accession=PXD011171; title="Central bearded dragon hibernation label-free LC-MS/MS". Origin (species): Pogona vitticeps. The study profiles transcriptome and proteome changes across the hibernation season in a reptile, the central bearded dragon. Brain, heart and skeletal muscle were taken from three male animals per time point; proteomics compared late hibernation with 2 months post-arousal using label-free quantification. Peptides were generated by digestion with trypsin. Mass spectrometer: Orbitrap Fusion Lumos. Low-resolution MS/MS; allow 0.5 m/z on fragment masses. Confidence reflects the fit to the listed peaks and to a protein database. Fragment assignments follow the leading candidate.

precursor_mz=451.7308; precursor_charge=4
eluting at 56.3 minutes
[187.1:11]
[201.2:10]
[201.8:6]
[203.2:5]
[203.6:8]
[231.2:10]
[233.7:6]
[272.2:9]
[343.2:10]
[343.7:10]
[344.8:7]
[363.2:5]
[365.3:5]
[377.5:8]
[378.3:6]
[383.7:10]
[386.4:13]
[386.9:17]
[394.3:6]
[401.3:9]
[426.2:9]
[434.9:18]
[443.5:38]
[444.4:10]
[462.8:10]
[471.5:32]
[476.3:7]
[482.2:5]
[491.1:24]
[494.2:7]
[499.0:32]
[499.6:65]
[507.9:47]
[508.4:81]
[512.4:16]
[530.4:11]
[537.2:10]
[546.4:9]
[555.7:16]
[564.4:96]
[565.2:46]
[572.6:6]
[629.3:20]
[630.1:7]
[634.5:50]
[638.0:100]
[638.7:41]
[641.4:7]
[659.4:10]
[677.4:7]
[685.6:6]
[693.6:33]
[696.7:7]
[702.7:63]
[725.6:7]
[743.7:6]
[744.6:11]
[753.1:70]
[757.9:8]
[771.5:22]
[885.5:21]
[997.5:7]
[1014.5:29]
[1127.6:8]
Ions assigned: 272.2 [y2 +PR] | 343.2 [y3 +A] | 634.5 [y5 +YK] | 771.5 [y6 +H] | 386.4 [y6^2] | 885.5 [y7 +N] | 443.5 [y7^2] | 1014.5 [y8 +E] | 507.9 [y8^2] | 1127.6 [y9 +I] | 564.4 [y9^2] | 638.0 [y10^2 +F] | 702.7 [y11^2 +E] | 753.1 [y12^2 +T] | 187.1 [b2 +AD] | 401.3 [b4 +LT] | 201.2 [b4^2] | 530.4 [b5 +E] | 677.4 [b6 +F] | 997.5 [y8-17] | 757.9 [b13-18^2]
Leading candidate: ADLTEFIENHYKAPR
ID confidence: confident, 99%
PTMs: none | Elemental formula: C81H122N22O25 | Calculated mass: 1802.8951 Da | Precursor error: -0.6 ppm | Bonds covered: 11 of 14 | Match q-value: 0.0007 | Neutral mass: 1802.894 Da | Order not shown by the fragments: A1-D2, Y11-K12, P14-R15